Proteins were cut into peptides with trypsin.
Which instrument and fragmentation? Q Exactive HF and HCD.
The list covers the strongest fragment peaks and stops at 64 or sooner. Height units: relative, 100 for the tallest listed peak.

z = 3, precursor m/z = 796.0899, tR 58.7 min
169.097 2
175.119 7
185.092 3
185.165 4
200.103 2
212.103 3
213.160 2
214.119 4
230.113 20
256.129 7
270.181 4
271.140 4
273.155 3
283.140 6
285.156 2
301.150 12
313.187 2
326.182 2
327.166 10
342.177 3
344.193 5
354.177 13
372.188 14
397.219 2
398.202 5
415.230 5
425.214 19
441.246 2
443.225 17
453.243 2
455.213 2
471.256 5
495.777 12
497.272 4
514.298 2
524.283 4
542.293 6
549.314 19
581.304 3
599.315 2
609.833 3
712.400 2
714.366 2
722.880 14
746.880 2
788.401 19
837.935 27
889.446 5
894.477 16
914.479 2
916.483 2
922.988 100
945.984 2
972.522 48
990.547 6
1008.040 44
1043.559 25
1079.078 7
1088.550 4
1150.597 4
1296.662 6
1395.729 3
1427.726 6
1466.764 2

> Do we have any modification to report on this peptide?
No modifications to list.

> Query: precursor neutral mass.
With 1.00728 as the proton mass, (m/z − 1.00728) × 3 = 2385.248 Da.

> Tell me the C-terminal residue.
R = arginine.

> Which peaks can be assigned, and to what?
175.119,y1
185.165,internal LV-CO
200.103,internal GAA
212.103,b3-H2O
213.160,internal LV
214.119,internal AAA
230.113,b3
270.181,internal VGL
271.140,internal GAAA
273.155,a4
283.140,b4-H2O
285.156,internal AAAA
301.150,b4
313.187,internal AAAV
344.193,a5
354.177,b5-H2O
372.188,b5
415.230,a6
425.214,b6-H2O
443.225,b6
455.213,internal PELD
495.777,y9^2+
514.298,a7
524.283,b7-H2O
542.293,b7
549.314,y5
581.304,b8-H2O
599.315,b8
609.833,y11^2+
712.400,b9
714.366,y13-NH3^2+
722.880,y13^2+
788.401,y14^2+
837.935,y15^2+
894.477,y16^2+
914.479,y17-NH3^2+
922.988,y17^2+
972.522,y18^2+
990.547,y9
1008.040,y19^2+
1043.559,y20^2+
1079.078,y21^2+
1088.550,y10-NH3
1150.597,b13-H2O
1427.726,y13-NH3

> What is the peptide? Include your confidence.
TGAAAAVGLVMPELDGRLDGFAVR - 99%